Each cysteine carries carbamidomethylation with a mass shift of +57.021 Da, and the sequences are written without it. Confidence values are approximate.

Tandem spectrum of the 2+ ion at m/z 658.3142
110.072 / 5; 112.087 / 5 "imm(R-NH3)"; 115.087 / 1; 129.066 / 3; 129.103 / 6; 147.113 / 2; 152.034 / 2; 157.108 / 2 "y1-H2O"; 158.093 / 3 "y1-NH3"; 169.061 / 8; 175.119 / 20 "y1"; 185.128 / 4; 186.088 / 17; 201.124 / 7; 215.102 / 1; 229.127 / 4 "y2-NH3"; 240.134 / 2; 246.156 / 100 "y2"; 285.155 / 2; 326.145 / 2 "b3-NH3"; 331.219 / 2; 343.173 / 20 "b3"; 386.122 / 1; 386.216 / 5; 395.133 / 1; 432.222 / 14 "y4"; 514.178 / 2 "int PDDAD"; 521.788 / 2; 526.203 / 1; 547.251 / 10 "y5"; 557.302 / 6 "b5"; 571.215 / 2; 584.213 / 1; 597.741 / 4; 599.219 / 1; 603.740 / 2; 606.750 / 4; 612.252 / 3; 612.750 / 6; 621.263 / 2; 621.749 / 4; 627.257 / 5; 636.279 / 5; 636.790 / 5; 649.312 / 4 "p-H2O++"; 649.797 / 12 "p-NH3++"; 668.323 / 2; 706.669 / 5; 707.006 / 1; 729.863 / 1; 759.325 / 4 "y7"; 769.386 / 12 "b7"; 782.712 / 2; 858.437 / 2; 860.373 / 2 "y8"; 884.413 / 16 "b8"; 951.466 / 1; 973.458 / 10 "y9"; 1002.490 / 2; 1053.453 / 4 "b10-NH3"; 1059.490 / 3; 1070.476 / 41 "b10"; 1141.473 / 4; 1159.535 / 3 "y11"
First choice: RADLTPDDADAR [confident]
PTMs: none; Monoisotopic mass: 1314.6164 Da; Precursor mass error: -1.9 ppm; Intensity explained: 68%; Backbone bonds with an ion: 8 of 11; Source protein: 2,3,4,5-tetrahydropyridine-2-carboxylate N-succinyltransferase (dapD, Q0RCS7); Precursor neutral mass: 1314.614 Da; Order not fixed by the main ion series: A2-D3, P6-D7, A9-D10

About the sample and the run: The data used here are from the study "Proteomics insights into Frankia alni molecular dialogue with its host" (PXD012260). The analysed material came from Frankia alni ACN14a. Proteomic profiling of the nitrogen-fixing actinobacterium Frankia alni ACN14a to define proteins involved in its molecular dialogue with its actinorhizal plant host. Experimental condition: strain: ACN14a. For digestion, trypsin was used. Instrument for these spectra: Q Exactive.